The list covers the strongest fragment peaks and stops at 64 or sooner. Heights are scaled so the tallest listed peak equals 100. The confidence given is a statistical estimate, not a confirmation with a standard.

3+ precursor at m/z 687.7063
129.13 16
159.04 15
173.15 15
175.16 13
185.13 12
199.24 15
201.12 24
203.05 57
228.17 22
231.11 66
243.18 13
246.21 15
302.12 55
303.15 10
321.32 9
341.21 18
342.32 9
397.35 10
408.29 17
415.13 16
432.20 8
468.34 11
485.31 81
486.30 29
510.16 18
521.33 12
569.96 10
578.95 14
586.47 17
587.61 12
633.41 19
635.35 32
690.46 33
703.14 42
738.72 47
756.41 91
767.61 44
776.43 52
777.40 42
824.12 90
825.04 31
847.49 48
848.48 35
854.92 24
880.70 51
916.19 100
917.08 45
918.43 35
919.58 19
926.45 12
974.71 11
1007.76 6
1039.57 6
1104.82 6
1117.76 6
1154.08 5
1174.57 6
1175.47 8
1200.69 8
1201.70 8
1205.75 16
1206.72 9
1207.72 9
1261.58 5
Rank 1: TEALLEAKTNELINISSSK
Posterior probability: 0.99
Competing matches: none in contention
Formula: C88H153N23O33; Calculated mass: 2060.1001 Da; Precursor mass error: -1.5 ppm; Share of listed intensity explained: 42%; Bonds covered: 12 of 18; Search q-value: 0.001; Protein match: Golgin subfamily A member 4 (GOLGA4, Q13439); Position in protein: 1224-1242; Organism: Homo sapiens; Measured neutral mass: 2060.097 Da; Stretches of unproven order: T1-E2, A7-K8, N10-E11, S17-K19
Assignments: 129.13 y1-H2O | 203.05 a2 | 231.11 b2 | 302.12 b3 | 321.32 y3 | 397.35 b4-H2O | 408.29 y4 | 415.13 b4 | 510.16 b5-H2O | 521.33 y5 | 635.35 y6 | 703.14 y13++ | 767.61 y14++ | 824.12 y15++ | 880.70 y16++ | 916.19 y17++ | 1104.82 y10 | 1200.69 b11 | 1201.70 b11 iso1 | 1205.75 y11 | 1206.72 y11 iso1

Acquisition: This one is from Homo sapiens. NP-40 lysis, pre-clearing, GFP-Trap nanobody pull-down, on-bead trypsin/LysC digestion, C18 StageTip desalting; nanoLC (50 cm C18, 100 min gradient) on Orbitrap Fusion, Orbitrap MS1 at 120,000, HCD MS2 in ion trap. Conditions of this sample: strain: MDA-MB-231; material: cell lysate; treatment: plated on fibrillar type I collagen; time: 90 min on collagen; extract: anti-GFP immunoprecipitation (GFP-Trap), on-bead digest. The proteins had been digested by trypsin. Instrument and fragmentation method: Orbitrap Fusion, HCD. The fragment scans are low resolution (about ±0.5 m/z).